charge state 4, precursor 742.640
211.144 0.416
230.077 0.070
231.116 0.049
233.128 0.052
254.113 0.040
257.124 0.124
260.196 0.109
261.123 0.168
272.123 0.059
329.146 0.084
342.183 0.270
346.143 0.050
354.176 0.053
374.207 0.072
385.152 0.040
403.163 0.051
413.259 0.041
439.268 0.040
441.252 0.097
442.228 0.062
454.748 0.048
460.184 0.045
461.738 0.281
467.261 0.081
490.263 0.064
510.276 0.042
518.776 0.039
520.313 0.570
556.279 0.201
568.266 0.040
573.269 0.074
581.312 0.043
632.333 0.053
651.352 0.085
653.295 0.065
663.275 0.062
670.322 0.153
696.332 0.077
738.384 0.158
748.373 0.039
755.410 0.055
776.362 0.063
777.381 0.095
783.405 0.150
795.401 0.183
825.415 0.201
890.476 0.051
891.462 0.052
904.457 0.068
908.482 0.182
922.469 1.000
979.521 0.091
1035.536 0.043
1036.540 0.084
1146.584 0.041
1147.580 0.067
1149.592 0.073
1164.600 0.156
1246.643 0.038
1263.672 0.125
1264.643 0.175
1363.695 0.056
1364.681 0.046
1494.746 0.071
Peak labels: 260.20 [y_2 +IK]; 520.31 [y_4 +PY]; 651.35 [y_5 +M]; 738.38 [y_6 +S]; 825.42 [y_7 +S]; 922.47 [y_8 +P]; 461.74 [y_8²⁺]; 1149.59 [y_10 +NL]; 1363.70 [y_12 +VD]; 1494.75 [y_13 +M]; 354.18 [b_5]; 467.26 [b_6 +L]; 696.33 [b_8 +ND]; 795.40 [b_9 +V]; 908.48 [b_10 +L]; 979.52 [b_11 +A]; 1036.54 [b_12 +G]; 1164.60 [b_13 +Q]; 1263.67 [b_14 +V]; 904.46 [y_8-H2O]; 777.38 [b_9-H2O]; 890.48 [b_10-H2O]; 891.46 [b_10-NH3]; 1146.58 [b_13-H2O]; 1147.58 [b_13-NH3]; 1246.64 [b_14-NH3]; 439.27 [a_6]; 211.14 [internal-PI]; 230.08 [internal-ND]; 231.12 [internal-MV]; 233.13 [internal-PY-CO]; 254.11 [internal-PSS-H2O]; 257.12 [internal-AGQ]; 261.12 [internal-PY]; 272.12 [internal-PSS]; 329.15 [internal-NDV]; 342.18 [internal-PIM]; 346.14 [internal-MVD]; 374.21 [internal-PYI]; 403.16 [internal-PSSM]; 441.25 [internal-VPIM]; 442.23 [internal-LNDV]; 460.18 [internal-MVDN]; 556.28 [internal-PIMVD]; 663.28 [internal-PSSMPY]; 670.32 [internal-PIMVDN]
Proposed peptide: GAGPALNDVLAGQVPIMVDNLPSSMPYIK (almost certain)
Mods: none | Calculated monoisotopic mass: 2966.5246 Da | Explained intensity: 85% | Bonds covered: 18 of 28 | Source protein: Extra-cytoplasmic Solute Receptor protein (bug, Q1LR19) | Protein positions: 188-216 | Species: Cupriavidus metallidurans | Measured neutral mass: 2966.531 Da | Order taken from the database: G1-A5, N7-D8, P15-I16, V18-D19, N20-L21, P26-Y27, I28-K29

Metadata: Sample organism: Cupriavidus metallidurans CH34. Sample details: medium: Tris-buffered mineral salt medium with sodium gluconate. Digestion: trypsin. Run on Orbitrap Exploris 480, fragmented with HCD.